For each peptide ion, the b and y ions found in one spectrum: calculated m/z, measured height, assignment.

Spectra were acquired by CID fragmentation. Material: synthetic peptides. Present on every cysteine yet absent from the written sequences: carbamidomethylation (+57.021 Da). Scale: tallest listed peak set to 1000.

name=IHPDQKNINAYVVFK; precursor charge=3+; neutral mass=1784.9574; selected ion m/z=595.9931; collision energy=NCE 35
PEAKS
- (197.128,1) y3(2+)
- (251.150,119) b2
- (294.181,3) y2
- (296.148,3) b5(2+)
- (328.194,1) y5(2+)
- (348.203,1) b3
- (360.195,1) b6(2+)
- (393.250,4) y3
- (417.217,1) b7(2+)
- (463.230,8) b4
- (473.759,5) b8(2+)
- (477.276,2) y8(2+)
- (492.318,1) y4
- (530.780,5) b9(2+)
- (534.298,1) y9(2+)
- (566.299,3) b10(2+)
- (598.345,1) y10(2+)
- (655.381,7) y5
- (662.375,41) y11(2+)
- (697.365,5) b12(2+)
- (719.383,6) b6
- (726.419,6) y6
- (746.899,4) b13(2+)
- (768.414,1000) y13(2+)
- (820.433,2) b14(2+)
- (833.426,1) b7
- (836.944,2) y14(2+)
- (840.461,15) y7
- (946.510,1) b8
- (953.545,3) y8
- (1060.553,1) b9
- (1067.588,7) y9
- (1131.591,1) b10
- (1195.683,2) y10
- (1323.742,1) y11

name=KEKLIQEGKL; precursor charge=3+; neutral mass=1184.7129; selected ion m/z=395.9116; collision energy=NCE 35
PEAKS
- (130.602,2) y2(2+)
- (132.102,174) y1
- (250.166,7) b4(2+)
- (258.145,38) b2
- (260.197,23) y2
- (287.663,95) y5(2+)
- (306.708,125) b5(2+)
- (317.218,200) y3
- (344.205,56) y6(2+)
- (370.737,49) b6(2+)
- (386.240,61) b3
- (435.258,52) b7(2+)
- (446.261,299) y4
- (464.795,185) y8(2+)
- (499.324,40) b4
- (529.316,1000) y9(2+)
- (574.320,205) y5
- (612.408,73) b5
- (687.404,30) y6
- (740.466,20) b6
- (800.488,42) y7
- (869.509,14) b7
- (926.531,45) b8
- (928.583,11) y8

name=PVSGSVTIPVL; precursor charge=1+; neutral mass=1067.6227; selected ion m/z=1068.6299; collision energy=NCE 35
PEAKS
- (328.223,9) y3
- (341.182,69) b4
- (428.214,50) b5
- (441.307,8) y4
- (527.282,324) b6
- (542.355,5) y5
- (628.330,229) b7
- (641.423,7) y6
- (728.455,1) y7
- (741.414,1000) b8
- (785.477,2) y8
- (838.467,39) b9
- (872.509,7) y9
- (937.535,187) b10
- (971.577,3) y10

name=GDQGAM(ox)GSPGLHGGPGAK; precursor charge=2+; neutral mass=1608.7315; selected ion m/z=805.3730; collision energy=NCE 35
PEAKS
- (301.114,23) b3
- (372.224,121) y4
- (397.219,33) y9(2+)
- (445.746,101) y10(2+)
- (486.267,226) y6
- (489.262,10) y11(2+)
- (576.208,30) b6
- (591.254,37) b13(2+)
- (591.290,37) y13(2+)
- (623.326,166) y7
- (655.320,126) y15(2+)
- (668.291,37) b15(2+)
- (696.802,23) b16(2+)
- (719.349,429) y16(2+)
- (720.262,60) b8
- (732.320,171) b17(2+)
- (736.410,11) y8
- (890.484,1000) y10
- (977.516,101) y11
- (987.420,28) b11
- (1034.538,262) y12
- (1124.479,139) b12
- (1181.573,207) y13
- (1463.633,35) b17

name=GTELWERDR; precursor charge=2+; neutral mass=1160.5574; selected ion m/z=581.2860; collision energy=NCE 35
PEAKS
- (175.119,208) y1
- (288.119,79) b3
- (288.148,79) y4(2+)
- (290.146,58) y2
- (381.188,68) y5(2+)
- (401.203,58) b4
- (436.717,14) b7(2+)
- (437.730,628) y6(2+)
- (446.247,90) y3
- (494.230,50) b8(2+)
- (502.251,79) y7(2+)
- (552.775,92) y8(2+)
- (575.290,26) y4
- (587.282,41) b5
- (716.325,56) b6
- (761.369,65) y5
- (872.426,74) b7
- (874.453,17) y6
- (987.453,1000) b8
- (1003.496,3) y7

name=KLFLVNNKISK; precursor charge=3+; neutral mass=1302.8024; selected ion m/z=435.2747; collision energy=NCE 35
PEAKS
- (147.113,18) y1
- (174.118,1) y3(2+)
- (195.131,1) b3(2+)
- (234.145,46) y2
- (238.166,4) y4(2+)
- (242.186,14) b2
- (251.673,1) b4(2+)
- (295.187,20) y5(2+)
- (301.207,3) b5(2+)
- (347.229,78) y3
- (352.208,54) y6(2+)
- (358.229,3) b6(2+)
- (389.255,13) b3
- (401.743,46) y7(2+)
- (415.250,3) b7(2+)
- (458.285,113) y8(2+)
- (475.324,27) y4
- (479.298,5) b8(2+)
- (502.339,82) b4
- (531.819,704) y9(2+)
- (535.840,18) b9(2+)
- (579.356,33) b10(2+)
- (588.361,1000) y10(2+)
- (601.407,41) b5
- (703.410,89) y6
- (715.450,7) b6
- (802.478,45) y7
- (829.493,14) b7
- (915.562,23) y8
- (957.588,2) b8
- (1062.631,1) y9

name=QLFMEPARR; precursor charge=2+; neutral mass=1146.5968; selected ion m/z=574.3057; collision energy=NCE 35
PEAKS
- (175.119,259) y1
- (242.150,157) b2
- (250.159,207) y4(2+)
- (314.680,189) y5(2+)
- (331.220,75) y2
- (380.200,118) y6(2+)
- (389.218,177) b3
- (402.257,55) y3
- (453.734,399) y7(2+)
- (487.250,262) b8(2+)
- (499.310,1000) y4
- (510.276,973) y8(2+)
- (520.259,212) b4
- (628.353,95) y5
- (649.301,205) b5
- (746.354,105) b6
- (759.393,271) y6
- (817.391,60) b7
- (906.461,185) y7
- (973.492,358) b8
- (1019.545,63) y8

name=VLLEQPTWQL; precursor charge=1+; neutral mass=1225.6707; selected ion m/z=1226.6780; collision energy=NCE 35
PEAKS
- (446.240,24) y3
- (455.286,8) b4
- (547.287,5) y4
- (583.345,60) b5
- (644.340,1000) y5
- (680.398,24) b6
- (772.399,156) y6
- (781.445,92) b7
- (901.441,39) y7
- (967.525,899) b8
- (1014.525,100) y8
- (1095.583,782) b9
- (1127.609,5) y9

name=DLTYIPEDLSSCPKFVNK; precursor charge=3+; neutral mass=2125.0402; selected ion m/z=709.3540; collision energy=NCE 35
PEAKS
- (229.118,17) b2
- (254.150,1) y4(2+)
- (261.156,6) y2
- (318.197,2) y5(2+)
- (330.166,39) b3
- (360.224,14) y3
- (366.724,1) y6(2+)
- (446.739,11) y7(2+)
- (490.255,5) y8(2+)
- (493.229,44) b4
- (507.293,11) y4
- (533.771,3) y9(2+)
- (590.313,25) y10(2+)
- (606.313,132) b5
- (635.388,8) y5
- (647.827,24) y11(2+)
- (703.366,24) b6
- (732.440,8) y6
- (760.874,1000) y13(2+)
- (810.385,8) b14(2+)
- (817.416,359) y14(2+)
- (832.409,3) b7
- (892.471,4) y7
- (898.948,318) y15(2+)
- (933.453,14) b16(2+)
- (947.436,3) b8
- (949.472,388) y16(2+)
- (979.503,5) y8
- (990.475,9) b17(2+)
- (1060.520,3) b9
- (1066.535,2) y9
- (1147.552,1) b10
- (1179.619,2) y10
- (1234.584,2) b11
- (1633.825,1) y14

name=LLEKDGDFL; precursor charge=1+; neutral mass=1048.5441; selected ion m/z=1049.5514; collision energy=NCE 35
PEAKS
- (356.218,54) b3
- (394.197,4) y3
- (451.219,2) y4
- (484.313,91) b4
- (566.246,26) y5
- (599.340,295) b5
- (656.361,142) b6
- (694.341,417) y6
- (771.388,1000) b7
- (823.383,311) y7
- (918.457,795) b8
- (936.467,104) y8